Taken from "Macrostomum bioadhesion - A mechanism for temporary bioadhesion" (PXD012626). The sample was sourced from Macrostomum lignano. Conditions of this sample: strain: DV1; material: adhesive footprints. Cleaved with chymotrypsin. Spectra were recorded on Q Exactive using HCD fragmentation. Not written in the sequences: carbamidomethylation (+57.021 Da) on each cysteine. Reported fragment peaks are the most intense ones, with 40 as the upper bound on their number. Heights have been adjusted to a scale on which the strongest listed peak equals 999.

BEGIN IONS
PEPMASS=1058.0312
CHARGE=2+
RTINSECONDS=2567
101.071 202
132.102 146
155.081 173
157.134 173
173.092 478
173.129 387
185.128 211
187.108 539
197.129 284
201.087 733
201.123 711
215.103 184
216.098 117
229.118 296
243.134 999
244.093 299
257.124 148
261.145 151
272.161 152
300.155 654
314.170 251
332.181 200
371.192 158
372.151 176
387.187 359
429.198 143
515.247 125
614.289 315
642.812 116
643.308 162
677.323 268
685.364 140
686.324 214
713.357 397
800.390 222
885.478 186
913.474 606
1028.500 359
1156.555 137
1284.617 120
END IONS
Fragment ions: 132.102 -> y1+ +L, 261.145 -> y2+ +E, 332.181 -> y3+ +A, 215.103 -> b2+ +DV, 614.289 -> b5+ +ENR, 713.357 -> b6+ +V, 800.390 -> b7+ +S, 913.474 -> b8+ +I, 1028.500 -> b9+ +D, 1156.555 -> b10+ +Q, 1284.617 -> b11+ +Q, 642.812 -> b11++, 686.324 -> b12++ +S, 243.134 -> y2-H2O+, 314.170 -> y3-H2O+, 677.323 -> b12-H2O++, 187.108 -> a2+, 685.364 -> a6+, 885.478 -> a8+, 157.134 -> int. LA-CO, 173.092 -> int. AE-CO, 173.129 -> int. SI-CO, 185.128 -> int. LA, 201.087 -> int. AE, 201.123 -> int. SI, 216.098 -> int. QS, 229.118 -> int. VE, 244.093 -> int. EN, 257.124 -> int. QQ, 272.161 -> int. SLA, 300.155 -> int. LAD, 371.192 -> int. ADIA, 372.151 -> int. DQQ, 387.187 -> int. SLAD, 429.198 -> int. DIAE, 101.071 -> Imm-Q, 643.308 -> b11++ 13C
Best hit: DVENRVSIDQQSLADIAEL 99%
Modifications: none
Elemental formula: C88H147N25O35
Monoisotopic mass: 2114.0491 Da
Mass error: -0.6 ppm
Share of listed intensity explained: 95%
Bond coverage: 12 of 18
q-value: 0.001
Measured neutral mass: 2114.048 Da
Order not fixed by the main ion series: D1-V2, E3-R5, L13-I16